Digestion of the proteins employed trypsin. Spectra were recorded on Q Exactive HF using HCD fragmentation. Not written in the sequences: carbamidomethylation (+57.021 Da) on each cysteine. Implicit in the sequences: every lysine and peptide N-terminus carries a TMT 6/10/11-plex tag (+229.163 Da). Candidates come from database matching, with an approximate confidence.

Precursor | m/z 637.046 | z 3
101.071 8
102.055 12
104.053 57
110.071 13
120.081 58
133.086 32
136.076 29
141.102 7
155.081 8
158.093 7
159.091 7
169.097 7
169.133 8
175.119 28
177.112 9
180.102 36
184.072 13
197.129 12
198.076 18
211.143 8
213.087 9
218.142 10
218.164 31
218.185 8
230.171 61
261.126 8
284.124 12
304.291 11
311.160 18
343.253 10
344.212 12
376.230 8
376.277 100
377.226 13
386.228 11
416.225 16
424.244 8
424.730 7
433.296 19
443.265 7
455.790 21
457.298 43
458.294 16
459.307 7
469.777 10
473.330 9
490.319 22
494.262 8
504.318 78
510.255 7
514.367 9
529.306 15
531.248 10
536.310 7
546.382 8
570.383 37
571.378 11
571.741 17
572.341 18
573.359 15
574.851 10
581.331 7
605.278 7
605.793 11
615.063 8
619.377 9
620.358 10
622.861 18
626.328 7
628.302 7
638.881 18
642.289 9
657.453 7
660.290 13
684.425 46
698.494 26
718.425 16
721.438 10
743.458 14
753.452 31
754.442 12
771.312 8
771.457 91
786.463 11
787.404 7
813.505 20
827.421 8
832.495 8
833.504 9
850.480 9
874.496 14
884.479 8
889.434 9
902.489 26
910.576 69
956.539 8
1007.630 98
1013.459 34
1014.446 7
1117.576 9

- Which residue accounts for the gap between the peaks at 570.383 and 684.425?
  Taking the difference yields 114.042, in agreement with asparagine (N), residue mass 114.043.

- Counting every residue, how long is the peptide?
  Number of residues: 15.

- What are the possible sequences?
  1. NLLNSMPPDAIILLR (99%)

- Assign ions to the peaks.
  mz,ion
1007.630,y9
771.457,b5
504.318,y9(2+)
910.576,y8
230.171,cleaved tag
104.053,M immonium
684.425,b4
457.298,b2
570.383,b3
753.452,b5-H2O
175.119,y1
698.494,y6
902.489,b6
455.790,y8(2+)
743.458,a5
344.212,b1
284.124,int(PDA)
514.367,y4
884.479,b6-H2O
494.262,int(PPDAI)
158.093,y1-NH3

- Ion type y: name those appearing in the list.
  y1, y4, y6, y8 and y9.

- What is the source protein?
  Transmembrane protein 260 (Tmem260, A0A8I6AHR0), residues 421 to 435; number of other genes with the same peptide: 1.

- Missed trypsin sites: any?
  No missed cleavages.

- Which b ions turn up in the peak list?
  b1, b2, b3, b4, b5 and b6.